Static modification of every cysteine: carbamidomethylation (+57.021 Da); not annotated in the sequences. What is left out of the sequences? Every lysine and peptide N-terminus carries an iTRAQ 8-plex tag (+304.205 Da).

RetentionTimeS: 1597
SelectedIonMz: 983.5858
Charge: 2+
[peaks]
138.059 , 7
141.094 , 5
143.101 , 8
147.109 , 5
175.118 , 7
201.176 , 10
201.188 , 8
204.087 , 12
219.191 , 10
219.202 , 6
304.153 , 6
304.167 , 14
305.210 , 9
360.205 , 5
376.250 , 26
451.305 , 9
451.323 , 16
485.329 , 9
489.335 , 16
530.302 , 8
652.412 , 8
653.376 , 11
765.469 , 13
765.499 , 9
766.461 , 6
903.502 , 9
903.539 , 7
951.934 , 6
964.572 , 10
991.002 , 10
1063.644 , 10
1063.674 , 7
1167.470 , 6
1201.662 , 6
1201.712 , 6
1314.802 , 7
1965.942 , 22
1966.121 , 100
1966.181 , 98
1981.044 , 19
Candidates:
  ALYLAQVHLSDK [0.99]
Elemental formula: C76[13C]14H148N22[15N]2O24
Calculated mass: 1965.1509 Da
Mass error: +3.1 ppm
Backbone bonds with an ion: 8 of 11
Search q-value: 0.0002
Observed mass: 1965.157 Da
Order not shown by the fragments: Y3-L4, A5-Q6, S10-D11
Fragment annotation: 451.323: y_1, 653.376: y_3, 766.461: y_4, 1201.662: y_8, 376.250: b_1, 489.335: b_2, 765.469: b_4, 964.572: b_6, 1063.644: b_7, 305.210: intact tag

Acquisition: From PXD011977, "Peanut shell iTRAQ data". Material from Arachis hypogaea was analysed. Experimental condition: run type: fraction series; material: shell; extract: high-pH reversed-phase peptide fraction; itraq channels: mixed treatment conditions. The sample was digested using trypsin. The instrument used was TripleTOF 5600.